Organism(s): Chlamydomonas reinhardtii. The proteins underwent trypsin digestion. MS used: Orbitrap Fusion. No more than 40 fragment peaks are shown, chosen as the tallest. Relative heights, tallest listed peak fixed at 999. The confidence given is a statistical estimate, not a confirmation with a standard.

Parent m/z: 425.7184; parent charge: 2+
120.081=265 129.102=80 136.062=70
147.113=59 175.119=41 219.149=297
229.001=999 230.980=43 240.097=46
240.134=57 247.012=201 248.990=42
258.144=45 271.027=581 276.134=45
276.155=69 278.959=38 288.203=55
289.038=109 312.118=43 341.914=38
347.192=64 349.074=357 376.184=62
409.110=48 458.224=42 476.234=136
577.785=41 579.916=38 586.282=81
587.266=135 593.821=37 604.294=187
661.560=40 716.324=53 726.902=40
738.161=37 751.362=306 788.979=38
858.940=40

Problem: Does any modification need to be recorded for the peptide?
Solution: No, none.

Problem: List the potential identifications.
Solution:
  VFQEAEK (99%)

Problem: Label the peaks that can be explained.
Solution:
751.362 y6
219.149 a2
120.081 immonium F
604.294 y5
476.234 y4
587.266 y5-NH3
586.282 y5-H2O
129.102 y1-H2O
276.155 y2
347.192 y3
376.184 y6^2
147.113 y1
258.144 y2-H2O
458.224 y4-H2O

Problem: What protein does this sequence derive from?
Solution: Uncharacterized protein (CHLRE_06g269950v5, A8HW56), residues 296 to 302.